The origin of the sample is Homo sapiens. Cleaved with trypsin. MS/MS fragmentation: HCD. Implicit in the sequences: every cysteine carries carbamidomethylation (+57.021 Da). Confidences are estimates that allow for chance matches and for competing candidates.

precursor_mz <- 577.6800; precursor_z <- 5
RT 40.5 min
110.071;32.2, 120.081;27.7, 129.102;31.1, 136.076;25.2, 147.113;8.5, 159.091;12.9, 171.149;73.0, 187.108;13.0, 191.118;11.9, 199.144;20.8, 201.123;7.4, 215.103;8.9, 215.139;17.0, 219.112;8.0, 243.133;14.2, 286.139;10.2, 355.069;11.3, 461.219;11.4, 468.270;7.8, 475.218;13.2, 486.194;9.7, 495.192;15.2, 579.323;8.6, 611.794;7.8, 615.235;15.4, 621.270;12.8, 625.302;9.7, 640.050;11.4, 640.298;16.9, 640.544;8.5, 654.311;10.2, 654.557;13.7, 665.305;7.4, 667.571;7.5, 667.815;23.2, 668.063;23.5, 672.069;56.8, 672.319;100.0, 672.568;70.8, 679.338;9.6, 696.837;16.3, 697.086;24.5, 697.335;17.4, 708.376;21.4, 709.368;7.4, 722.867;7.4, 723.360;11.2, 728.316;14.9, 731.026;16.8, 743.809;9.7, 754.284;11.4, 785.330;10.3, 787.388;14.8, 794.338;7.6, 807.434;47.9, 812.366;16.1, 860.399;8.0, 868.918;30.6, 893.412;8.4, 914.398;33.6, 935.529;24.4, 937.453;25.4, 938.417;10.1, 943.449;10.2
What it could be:
  VVAGN(deam)HDIGFHYEMNTYKVERFEK, favoured
  VVAGNHDIGFHYEMNTYKVERFEK isolated at M+1, outside chance
A deamidated peptide is hard to tell from a heavier isotope of the unmodified one.
From protein: Metallophosphoesterase 1 (MPPE1, Q53F39)
Position in protein: 153-176
Organism: Homo sapiens
Measured neutral mass: 2883.364 Da
Annotated peaks (top candidate): immonium H = 110.07, immonium F = 120.08, y1-H2O = 129.10, immonium Y = 136.08, y1 = 147.11, a2 = 171.15, b2 = 199.14, int(DIG) = 286.14, y7^2 = 468.27, y4 = 579.32, y14^3 = 625.30, y11^2 = 722.87, y17^3 = 731.03, y12^2 = 787.39, y6 = 807.43, y13-NH3^2 = 860.40, y13^2 = 868.92, y7 = 935.53, y14^2 = 937.45